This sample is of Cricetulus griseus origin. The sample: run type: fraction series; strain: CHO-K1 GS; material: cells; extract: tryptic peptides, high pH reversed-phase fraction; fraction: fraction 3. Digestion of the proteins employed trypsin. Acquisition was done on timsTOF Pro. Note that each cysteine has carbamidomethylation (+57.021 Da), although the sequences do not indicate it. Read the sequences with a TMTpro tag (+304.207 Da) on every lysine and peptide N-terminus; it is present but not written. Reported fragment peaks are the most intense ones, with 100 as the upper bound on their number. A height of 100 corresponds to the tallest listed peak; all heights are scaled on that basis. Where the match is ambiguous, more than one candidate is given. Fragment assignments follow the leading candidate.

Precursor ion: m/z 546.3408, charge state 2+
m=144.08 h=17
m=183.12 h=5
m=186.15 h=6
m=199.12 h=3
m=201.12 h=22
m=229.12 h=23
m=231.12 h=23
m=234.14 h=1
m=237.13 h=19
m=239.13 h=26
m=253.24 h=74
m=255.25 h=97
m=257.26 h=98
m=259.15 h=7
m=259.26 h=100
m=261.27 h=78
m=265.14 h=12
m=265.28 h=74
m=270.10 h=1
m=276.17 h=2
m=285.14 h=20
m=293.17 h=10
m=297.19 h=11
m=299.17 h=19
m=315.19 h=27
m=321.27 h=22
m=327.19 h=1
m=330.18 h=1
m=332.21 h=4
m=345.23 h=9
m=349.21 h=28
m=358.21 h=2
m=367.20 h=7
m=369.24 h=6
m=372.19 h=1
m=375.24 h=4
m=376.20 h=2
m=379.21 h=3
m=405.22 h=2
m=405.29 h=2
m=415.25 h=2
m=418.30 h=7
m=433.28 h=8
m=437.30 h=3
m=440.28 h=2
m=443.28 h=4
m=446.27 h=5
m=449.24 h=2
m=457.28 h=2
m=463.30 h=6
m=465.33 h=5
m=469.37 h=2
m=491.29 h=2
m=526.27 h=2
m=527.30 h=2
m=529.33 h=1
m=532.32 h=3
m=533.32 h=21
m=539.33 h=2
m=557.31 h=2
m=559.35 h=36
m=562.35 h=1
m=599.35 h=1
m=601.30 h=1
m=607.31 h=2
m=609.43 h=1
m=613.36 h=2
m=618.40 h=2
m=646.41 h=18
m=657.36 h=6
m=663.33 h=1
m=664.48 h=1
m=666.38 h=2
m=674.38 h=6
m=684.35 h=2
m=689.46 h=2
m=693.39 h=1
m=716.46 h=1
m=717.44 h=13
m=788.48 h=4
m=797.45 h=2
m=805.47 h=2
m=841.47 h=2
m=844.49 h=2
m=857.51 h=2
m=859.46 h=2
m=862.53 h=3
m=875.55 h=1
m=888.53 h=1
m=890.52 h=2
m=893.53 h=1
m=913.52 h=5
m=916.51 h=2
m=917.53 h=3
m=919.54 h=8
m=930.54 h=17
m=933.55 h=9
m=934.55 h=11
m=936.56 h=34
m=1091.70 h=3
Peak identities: y2 276.17, y3-17 358.21, y3 375.24, b1 418.30, y4 446.27, b2 533.32, y5 559.35, a3 618.40, b3 646.41, y6-17 657.36, y6 674.38, b4 717.44
Peptide call: IDLAVTR [fairly high, 90%]
Modifications: only the fixed ones
Monoisotopic mass: 1090.6671 Da
Precursor error: -0.0 ppm
Cleavages seen: 5 of 6